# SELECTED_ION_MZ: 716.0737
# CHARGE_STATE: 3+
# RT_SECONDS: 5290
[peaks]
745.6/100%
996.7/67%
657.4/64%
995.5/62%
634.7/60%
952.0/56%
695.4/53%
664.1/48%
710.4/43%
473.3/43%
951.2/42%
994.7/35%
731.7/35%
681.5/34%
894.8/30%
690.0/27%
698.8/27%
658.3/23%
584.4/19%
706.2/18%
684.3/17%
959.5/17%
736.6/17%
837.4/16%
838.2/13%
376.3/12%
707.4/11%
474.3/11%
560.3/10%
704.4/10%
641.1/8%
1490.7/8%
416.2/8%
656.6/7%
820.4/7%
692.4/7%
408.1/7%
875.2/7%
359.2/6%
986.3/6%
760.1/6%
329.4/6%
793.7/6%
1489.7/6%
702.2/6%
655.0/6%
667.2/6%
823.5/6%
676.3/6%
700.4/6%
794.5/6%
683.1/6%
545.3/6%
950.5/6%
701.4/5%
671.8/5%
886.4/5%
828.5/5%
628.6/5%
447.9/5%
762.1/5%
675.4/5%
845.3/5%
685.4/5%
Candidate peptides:
* [TMT6plex]-EWIRPLASGSYPSPK[TMT6plex], almost certain
Modified residues: a TMT 6/10/11-plex tag on the N-terminus and a TMT 6/10/11-plex tag on K15
Theoretical neutral mass: 2145.1988 Da
Mass error: +0.2 ppm
Bonds covered: 8 of 14
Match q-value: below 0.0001
Protein match: F-box only protein 42 (Fbxo42, Q6PDJ6)
Location: 160-174
Measured neutral mass: 2145.199 Da
Order not shown by the fragments: I3-R4, P5-S10
Peak identities: 329.4 (y4++), 376.3 (y1+), 473.3 (y2+), 474.3 (y2+ 13C), 545.3 (b2+), 560.3 (y3+), 655.0 (b10-H2O++), 657.4 (y4+), 664.1 (b10++), 667.2 (y11++), 710.4 (precursor-H2O+++), 736.6 (b11-H2O++ or y12-NH3++), 745.6 (b11++), 820.4 (y5+), 828.5 (b13-H2O++), 837.4 (b13++), 894.8 (y14++), 1489.7 (b11+)

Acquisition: Species of origin: Mus musculus. Proteolytic enzyme: trypsin. The experiment used CID for fragmentation. Fragment m/z values are accurate only to about 0.5.